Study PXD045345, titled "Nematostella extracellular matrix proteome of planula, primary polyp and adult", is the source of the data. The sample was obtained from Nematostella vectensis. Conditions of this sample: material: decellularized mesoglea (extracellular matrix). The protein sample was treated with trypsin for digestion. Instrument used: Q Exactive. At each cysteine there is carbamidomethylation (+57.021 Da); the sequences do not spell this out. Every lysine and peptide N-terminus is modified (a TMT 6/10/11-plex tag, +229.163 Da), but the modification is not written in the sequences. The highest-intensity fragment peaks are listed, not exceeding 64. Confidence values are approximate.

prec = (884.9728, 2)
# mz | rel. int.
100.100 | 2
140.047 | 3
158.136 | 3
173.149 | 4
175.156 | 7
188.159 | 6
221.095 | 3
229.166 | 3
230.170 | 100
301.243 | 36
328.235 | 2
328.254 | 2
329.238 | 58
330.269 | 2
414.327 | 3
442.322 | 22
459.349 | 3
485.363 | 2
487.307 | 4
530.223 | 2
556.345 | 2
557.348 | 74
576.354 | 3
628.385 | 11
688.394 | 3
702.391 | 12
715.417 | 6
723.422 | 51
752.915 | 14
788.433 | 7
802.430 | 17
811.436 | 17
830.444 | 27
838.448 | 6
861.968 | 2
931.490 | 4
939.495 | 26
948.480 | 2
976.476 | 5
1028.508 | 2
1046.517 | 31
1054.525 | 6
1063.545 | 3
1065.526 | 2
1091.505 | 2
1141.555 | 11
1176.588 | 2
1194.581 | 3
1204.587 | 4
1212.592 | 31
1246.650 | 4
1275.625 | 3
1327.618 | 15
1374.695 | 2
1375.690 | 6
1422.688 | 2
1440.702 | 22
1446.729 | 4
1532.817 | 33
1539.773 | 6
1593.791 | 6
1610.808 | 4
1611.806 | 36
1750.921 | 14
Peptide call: VLDASDTDKEAF
Confidence: confident
Molecular formula: C72[13C]8H127N15[15N]2O27; Mass error: +0.8 ppm; Explained intensity: 76%; Cleavages seen: 11 of 11; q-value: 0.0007; Protein: Integrin alpha-2 domain-containing protein (NEMVEDRAFT_v1g238305, A7RHH6); Protein positions: 889-900; Measured neutral mass: 1767.931 Da; Termini: one end was not made by the enzyme
Fragment annotation:
230.170	intact tag
301.243	a1
329.238	b1
414.327	a2
442.322	b2
487.307	internal KE
557.348	b3
628.385	b4
702.391	b9++
715.417	b5
723.422	y4
802.430	b11++
830.444	b6
838.448	y5
931.490	b7
939.495	y6
1028.508	b8-H2O
1046.517	b8
1054.525	y7
1141.555	y8
1194.581	y9-H2O
1212.592	y9
1327.618	y10
1422.688	y11-H2O
1440.702	y11
1532.817	b10